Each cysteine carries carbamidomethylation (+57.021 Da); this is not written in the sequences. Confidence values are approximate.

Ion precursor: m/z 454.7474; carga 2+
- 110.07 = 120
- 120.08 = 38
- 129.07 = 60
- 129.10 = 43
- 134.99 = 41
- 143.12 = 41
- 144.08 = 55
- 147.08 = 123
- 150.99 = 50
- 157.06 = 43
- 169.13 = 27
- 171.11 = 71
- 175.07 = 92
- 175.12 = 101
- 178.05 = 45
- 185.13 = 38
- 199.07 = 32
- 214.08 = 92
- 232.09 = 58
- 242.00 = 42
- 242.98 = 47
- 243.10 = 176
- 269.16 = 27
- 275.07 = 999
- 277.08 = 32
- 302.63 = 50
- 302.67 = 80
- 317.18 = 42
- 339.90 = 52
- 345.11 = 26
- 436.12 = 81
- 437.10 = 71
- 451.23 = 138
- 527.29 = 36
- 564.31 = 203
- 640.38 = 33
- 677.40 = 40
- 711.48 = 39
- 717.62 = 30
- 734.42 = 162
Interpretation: SSGLLFER (99%)
Modified residues: none | Formula: C40H65N11O13 | Mass error: +4.3 ppm | Bond coverage: 5 of 7 | From protein: Pre-mRNA-processing factor 19 (LOC100829617, I1I4J3) | Precursor neutral mass: 907.480 Da | Stretches of unproven order: F6-E7
Annotation:
120.08	immonium F
147.08	a(2)
157.06	b(2)-H2O
175.07	b(2)
175.12	y(1)
214.08	b(3)-H2O
232.09	b(3)
451.23	y(3)
564.31	y(4)
677.40	y(5)
734.42	y(6)

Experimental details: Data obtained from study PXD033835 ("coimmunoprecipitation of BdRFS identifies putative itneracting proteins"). Sample origin: Brachypodium distachyon. Experimental condition: material: leaf; health: healthy; extract: co-immunoprecipitation eluate, in-gel trypsin digest. The peptides result from digestion with trypsin. Mass spectrometer Q Exactive HF, fragmentation HCD.